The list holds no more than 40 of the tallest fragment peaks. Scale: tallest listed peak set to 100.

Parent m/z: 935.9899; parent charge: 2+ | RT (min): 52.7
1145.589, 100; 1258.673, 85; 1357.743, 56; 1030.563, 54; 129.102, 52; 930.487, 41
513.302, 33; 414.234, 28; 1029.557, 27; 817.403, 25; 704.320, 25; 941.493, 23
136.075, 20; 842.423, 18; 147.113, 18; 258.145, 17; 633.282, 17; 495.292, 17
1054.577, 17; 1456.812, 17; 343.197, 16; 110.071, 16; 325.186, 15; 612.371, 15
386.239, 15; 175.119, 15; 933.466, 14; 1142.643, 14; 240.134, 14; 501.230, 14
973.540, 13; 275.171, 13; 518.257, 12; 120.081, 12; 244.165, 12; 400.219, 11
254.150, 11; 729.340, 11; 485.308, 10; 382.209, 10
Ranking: {"KEQDDLLVLLADQDQK": "99%"}
Modifications: none
Elemental formula: C80H135N21O30
Precursor error: -1.7 ppm
Backbone bonds with an ion: 11 of 15
Neutral mass: 1869.965 Da
Residues the ladder does not order: K1-E2, Q3-D4, D5-L6, Q13-D14
Ions assigned:
1145.589, 100 (?); 1258.673, 85 (?); 1357.743, 56 (?); 1030.563, 54 (?); 129.102, 52 (y1-H2O); 930.487, 41 (y8)
513.302, 33 (?); 414.234, 28 (?); 1029.557, 27 (y9); 817.403, 25 (y7); 704.320, 25 (y6); 941.493, 23 (b8)
136.075, 20 (?); 842.423, 18 (b7); 147.113, 18 (y1); 258.145, 17 (b2); 633.282, 17 (y5); 495.292, 17 (?)
1054.577, 17 (b9); 1456.812, 17 (?); 343.197, 16 (?); 110.071, 16 (?); 325.186, 15 (?); 612.371, 15 (?)
386.239, 15 (?); 175.119, 15 (?); 933.466, 14 (?); 1142.643, 14 (y10); 240.134, 14 (b2-H2O); 501.230, 14 (b4)
973.540, 13 (?); 275.171, 13 (y2); 518.257, 12 (y4); 120.081, 12 (?); 244.165, 12 (?); 400.219, 11 (?)
254.150, 11 (?); 729.340, 11 (b6); 485.308, 10 (?); 382.209, 10 (?)

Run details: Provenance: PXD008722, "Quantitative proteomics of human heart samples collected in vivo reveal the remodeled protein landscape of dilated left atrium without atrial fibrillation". The sample material stems from Homo sapiens. Conditions of this sample: material: right atrium biopsy; clinical group: mitral valve regurgitation; fraction: 2. Enzymatic digestion was performed using trypsin. Acquisition: HCD on Q Exactive.